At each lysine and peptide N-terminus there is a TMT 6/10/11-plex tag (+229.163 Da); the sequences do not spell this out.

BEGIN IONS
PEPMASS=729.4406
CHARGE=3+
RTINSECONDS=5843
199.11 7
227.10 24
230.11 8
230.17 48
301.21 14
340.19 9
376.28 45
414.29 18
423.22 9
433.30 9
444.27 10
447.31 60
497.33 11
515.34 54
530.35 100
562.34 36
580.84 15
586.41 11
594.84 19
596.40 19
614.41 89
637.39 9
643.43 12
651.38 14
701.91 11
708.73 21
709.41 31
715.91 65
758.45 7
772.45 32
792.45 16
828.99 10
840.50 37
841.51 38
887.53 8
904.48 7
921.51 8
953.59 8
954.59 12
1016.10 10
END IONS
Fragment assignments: 230.17 [intact tag], 376.28 [y1], 433.30 [y2], 444.27 [b4(2+)], 530.35 [y3], 594.84 [b7(2+)], 643.43 [y4], 651.38 [b8(2+)], 715.91 [b9(2+)], 772.45 [b10(2+)], 828.99 [b11(2+)], 887.53 [b4]
Sequence: ENGKPGFIELIPGK (0.99)
Theoretical neutral mass: 2185.3079 Da
Bonds covered: 8 of 13
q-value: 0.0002
Source protein: Accessory gland protein Acp63F (Acp63F, O46200)
Residues: 57-70
Taxon: Drosophila melanogaster
Observed mass: 2185.300 Da
Order not shown by the fragments: E1-K4, P5-F7

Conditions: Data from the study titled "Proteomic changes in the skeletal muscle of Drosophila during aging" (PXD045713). Origin (species): Drosophila melanogaster. The study asks how the skeletal muscle proteome of Drosophila changes with age, as part of work on the ubiquitin-conjugating enzyme UBE2D/eff in proteostasis. Thoraces from young (1-week) and old (8-week) male w1118 flies (5 biological replicates each) were TMT-labelled, pooled and fractionated, so every run holds all samples. Sample details: run type: fraction series; strain: w1118; material: thorax (skeletal muscle), male; mixed conditions: age 1 week and 8 weeks; fraction: 2. Protein digestion was performed with trypsin. Tandem mass spectra were obtained on Orbitrap Fusion by means of HCD fragmentation.